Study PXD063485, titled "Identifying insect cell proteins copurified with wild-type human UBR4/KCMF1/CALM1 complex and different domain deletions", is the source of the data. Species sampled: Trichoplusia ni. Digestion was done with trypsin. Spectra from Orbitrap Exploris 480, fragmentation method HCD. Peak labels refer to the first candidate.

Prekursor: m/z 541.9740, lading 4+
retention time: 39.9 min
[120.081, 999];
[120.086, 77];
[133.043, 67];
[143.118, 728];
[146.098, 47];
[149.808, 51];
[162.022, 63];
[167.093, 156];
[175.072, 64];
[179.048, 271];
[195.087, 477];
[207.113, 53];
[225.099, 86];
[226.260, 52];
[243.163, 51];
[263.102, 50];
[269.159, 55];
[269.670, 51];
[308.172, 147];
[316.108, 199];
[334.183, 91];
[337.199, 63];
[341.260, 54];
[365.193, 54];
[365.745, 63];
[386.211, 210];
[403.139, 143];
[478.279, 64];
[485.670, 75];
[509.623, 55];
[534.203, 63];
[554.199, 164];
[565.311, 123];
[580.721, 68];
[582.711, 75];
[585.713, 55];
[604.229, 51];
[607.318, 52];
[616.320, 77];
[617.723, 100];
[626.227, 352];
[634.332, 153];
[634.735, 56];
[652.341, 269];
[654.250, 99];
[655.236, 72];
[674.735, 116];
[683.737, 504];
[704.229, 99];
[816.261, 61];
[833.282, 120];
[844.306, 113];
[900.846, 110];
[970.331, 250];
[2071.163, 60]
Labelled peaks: immonium F at 120.081; a2+ at 143.118; y12++ at 683.737; int GH at 195.087; y11++ at 626.227; y1+ at 179.048; b7+ at 652.341; y8+ at 970.331; y2+ at 316.108; y9++ at 554.199; int GH-CO at 167.093; b7-H2O+ at 634.332; int LGH at 308.172; y3+ at 403.139; b6+ at 565.311; y7+ at 833.282; y12-H2O++ at 674.735; y15++ at 844.306; y16++ at 900.846; y6+ at 704.229; int SH at 225.099; y8++ at 485.670; y10++ at 582.711; immonium C(cam) at 133.043; int SS at 175.072; b5+ at 478.279; y14+++ at 534.203; a4+ at 337.199; b4+ at 365.193; int FD at 263.102
Proposed sequence: GLGHLSSFDSGHHEN[Deamidated]GESHC[Carbamidomethyl], 0.95
Chemical formula: C88H125N29O34S
Precursor mass error: +0.2 ppm
Explained intensity: 78%
Protein match: Dedicator of cytokinesis protein 3 isoform X1 (LOC113502591, A0A7E5WH49)
Neutral mass: 2163.867 Da